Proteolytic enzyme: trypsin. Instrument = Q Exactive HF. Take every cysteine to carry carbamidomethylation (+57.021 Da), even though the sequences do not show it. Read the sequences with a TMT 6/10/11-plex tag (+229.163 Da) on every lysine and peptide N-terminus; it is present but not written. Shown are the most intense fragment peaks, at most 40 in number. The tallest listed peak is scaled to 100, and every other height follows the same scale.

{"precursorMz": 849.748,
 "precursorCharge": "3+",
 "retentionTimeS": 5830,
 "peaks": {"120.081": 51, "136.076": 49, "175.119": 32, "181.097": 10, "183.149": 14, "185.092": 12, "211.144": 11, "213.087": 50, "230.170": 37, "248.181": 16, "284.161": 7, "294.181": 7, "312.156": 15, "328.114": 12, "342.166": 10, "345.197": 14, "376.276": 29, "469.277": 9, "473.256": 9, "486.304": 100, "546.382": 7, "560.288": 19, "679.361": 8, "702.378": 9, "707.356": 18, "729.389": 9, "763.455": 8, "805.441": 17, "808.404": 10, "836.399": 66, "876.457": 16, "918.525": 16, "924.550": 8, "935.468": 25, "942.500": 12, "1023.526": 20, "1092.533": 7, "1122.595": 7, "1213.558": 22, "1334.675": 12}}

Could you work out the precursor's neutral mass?
Applying (m/z − 1.00728) × 3 yields 2546.222 Da.

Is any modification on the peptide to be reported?
No modification to report.

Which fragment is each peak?
175.119 = y1 +R; 486.304 = y4 +PLT; 729.389 = y6 +QD; 876.457 = y7 +F; 1023.526 = y8 +F; 1122.595 = y9 +V; 1334.675 = y11 +PD; 345.197 = b1 +D; 473.256 = b2 +Q; 560.288 = b3 +S; 707.356 = b4 +F; 836.399 = b5 +E; 935.468 = b6 +V; 1213.558 = b8 +YD; 469.277 = y4-NH3; 679.361 = a4; 808.404 = a5; 183.149 = internal-PL-CO; 185.092 = internal-DP-CO; 211.144 = internal-PL; 213.087 = internal-DP; 312.156 = internal-PDV; 328.114 = internal-DPD; 120.081 = imm(F); 136.076 = imm(Y); 230.170 = whole tag

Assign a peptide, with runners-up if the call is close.
DQSFEVYDPDVFFQDPLTR, 99%